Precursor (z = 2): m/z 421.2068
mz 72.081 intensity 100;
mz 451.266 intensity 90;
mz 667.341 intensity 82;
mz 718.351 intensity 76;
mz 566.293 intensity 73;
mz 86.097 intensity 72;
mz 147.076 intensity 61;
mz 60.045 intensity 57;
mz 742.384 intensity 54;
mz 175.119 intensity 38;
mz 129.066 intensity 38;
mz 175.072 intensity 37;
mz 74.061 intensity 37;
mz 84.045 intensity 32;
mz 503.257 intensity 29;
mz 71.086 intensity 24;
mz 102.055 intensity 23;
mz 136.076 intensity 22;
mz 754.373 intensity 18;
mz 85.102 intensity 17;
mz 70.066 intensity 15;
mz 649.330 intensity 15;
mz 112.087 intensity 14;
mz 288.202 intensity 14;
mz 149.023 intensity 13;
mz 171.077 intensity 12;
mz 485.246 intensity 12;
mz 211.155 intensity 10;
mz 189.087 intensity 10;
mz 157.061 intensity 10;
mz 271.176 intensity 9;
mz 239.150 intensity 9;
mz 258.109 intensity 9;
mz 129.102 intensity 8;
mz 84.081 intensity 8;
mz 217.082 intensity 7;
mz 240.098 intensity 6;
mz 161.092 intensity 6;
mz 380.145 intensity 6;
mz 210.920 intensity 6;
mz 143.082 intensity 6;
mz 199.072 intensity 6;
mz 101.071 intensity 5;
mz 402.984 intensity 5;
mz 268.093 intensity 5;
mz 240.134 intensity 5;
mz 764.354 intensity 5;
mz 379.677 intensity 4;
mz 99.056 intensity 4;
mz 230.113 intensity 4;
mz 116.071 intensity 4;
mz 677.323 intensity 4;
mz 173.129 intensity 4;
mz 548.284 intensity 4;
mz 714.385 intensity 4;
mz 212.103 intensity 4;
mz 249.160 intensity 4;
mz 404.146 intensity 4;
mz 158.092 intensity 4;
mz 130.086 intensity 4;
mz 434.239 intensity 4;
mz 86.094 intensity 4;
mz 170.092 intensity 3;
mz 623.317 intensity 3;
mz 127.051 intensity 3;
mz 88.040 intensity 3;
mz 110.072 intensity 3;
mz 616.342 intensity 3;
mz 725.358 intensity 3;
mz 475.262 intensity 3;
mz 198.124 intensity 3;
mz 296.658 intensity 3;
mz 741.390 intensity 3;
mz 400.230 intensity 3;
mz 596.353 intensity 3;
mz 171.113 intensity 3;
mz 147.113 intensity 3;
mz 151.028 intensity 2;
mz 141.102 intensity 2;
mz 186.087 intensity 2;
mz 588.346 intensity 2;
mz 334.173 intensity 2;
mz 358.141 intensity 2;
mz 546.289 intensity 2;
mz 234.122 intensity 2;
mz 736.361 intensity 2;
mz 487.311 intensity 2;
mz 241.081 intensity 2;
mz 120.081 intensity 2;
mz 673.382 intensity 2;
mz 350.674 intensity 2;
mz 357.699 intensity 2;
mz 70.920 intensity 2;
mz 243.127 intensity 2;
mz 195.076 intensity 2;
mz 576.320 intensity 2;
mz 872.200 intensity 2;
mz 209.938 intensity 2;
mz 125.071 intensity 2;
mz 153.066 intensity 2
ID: SSTDYIR
ID confidence: very strong, 99%
Mods: none
Formula: C35H56N10O14
Cleavages seen: 6 of 6
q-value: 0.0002
Protein: Putative subtilase family protein (NVIE_029250, A0A060HNZ2)
Taxon: Nitrososphaera viennensis
Measured neutral mass: 840.399 Da
Stretches of unproven order: none
Fragment annotation:
175.119,y1
288.202,y2
451.266,y3
566.293,y4
667.341,y5
334.173,y5^2
754.373,y6
175.072,b2
158.092,y1-NH3
271.176,y2-NH3
434.239,y3-NH3
548.284,y4-H2O
649.330,y5-H2O
736.361,y6-H2O
157.061,b2-H2O
258.109,b3-H2O
60.045,a1
147.076,a2
161.092,int ST-CO
171.077,int ST-H2O
189.087,int ST
199.072,int TD-H2O
217.082,int TD
380.145,int TDY
74.061,imm. T
86.097,imm. L/I
88.040,imm. D
112.087,imm. R-NH3
136.076,imm. Y

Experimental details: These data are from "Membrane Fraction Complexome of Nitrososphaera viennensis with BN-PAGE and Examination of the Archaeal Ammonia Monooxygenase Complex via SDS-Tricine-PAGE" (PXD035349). The sample was prepared from Nitrososphaera viennensis EN76. The sample: strain: EN76; material: membrane fraction; medium: freshwater medium with ammonium chloride and pyruvate; setting: continuous bioreactor culture; extract: n-dodecyl-beta-D-maltoside solubilised membrane proteins, gel bands. The proteins were cleaved with trypsin. Acquisition instrument: Q Exactive HF. Note that fragments of known charge are reported as if singly charged.